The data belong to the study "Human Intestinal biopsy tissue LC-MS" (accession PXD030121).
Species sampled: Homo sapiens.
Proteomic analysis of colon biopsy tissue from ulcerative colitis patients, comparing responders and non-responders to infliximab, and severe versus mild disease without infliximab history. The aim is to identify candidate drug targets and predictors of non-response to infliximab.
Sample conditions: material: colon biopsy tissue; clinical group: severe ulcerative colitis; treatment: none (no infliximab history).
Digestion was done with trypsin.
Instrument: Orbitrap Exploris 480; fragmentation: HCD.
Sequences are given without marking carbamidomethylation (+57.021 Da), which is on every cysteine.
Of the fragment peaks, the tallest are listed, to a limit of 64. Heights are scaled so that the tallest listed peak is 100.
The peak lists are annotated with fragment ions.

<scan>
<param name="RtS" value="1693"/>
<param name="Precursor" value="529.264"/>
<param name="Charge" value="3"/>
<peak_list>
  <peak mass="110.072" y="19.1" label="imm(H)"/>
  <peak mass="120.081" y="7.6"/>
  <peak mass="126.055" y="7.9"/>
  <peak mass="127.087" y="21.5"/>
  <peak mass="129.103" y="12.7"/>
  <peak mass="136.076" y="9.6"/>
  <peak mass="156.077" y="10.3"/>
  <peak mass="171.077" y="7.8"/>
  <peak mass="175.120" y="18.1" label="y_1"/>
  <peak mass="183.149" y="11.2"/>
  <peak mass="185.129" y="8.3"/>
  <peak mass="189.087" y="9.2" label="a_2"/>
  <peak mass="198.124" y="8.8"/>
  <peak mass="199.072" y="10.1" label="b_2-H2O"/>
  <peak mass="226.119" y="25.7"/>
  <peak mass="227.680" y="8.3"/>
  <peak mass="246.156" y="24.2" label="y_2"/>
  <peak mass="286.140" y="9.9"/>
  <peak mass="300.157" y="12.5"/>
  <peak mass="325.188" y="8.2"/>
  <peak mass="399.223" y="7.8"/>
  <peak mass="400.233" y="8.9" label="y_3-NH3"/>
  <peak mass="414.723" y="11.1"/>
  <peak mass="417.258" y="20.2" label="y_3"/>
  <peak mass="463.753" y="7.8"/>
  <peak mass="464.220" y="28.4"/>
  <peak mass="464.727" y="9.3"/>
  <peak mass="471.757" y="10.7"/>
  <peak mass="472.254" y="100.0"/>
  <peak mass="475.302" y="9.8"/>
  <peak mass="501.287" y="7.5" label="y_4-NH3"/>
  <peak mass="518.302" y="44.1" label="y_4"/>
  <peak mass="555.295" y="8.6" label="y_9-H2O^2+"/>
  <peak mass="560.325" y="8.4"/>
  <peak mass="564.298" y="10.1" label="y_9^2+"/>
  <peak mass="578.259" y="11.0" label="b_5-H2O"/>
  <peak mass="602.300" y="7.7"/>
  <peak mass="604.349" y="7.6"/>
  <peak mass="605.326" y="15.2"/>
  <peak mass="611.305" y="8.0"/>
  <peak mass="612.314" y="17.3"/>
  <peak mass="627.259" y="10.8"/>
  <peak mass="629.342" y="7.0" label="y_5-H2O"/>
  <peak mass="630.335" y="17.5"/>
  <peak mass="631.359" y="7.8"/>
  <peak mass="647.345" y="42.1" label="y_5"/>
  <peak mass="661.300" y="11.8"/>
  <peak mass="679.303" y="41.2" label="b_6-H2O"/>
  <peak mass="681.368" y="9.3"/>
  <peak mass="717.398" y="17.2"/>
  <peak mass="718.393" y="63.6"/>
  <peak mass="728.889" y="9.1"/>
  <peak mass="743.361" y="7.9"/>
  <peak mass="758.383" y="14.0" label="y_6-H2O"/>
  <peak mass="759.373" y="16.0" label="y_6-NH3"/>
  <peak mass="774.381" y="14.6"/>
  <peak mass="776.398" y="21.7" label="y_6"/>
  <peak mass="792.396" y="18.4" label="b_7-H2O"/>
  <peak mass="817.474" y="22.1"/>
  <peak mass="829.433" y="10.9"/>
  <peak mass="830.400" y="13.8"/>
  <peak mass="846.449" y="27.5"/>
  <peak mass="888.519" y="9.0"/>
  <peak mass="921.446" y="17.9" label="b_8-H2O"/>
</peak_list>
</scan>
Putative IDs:
* ESLEHTLEETK(carb)AR | 90%
Elemental formula: C65H108N20O26
Bond coverage: 7 of 12
Species: Homo sapiens
Stretches of unproven order: E1-E4, H5-L7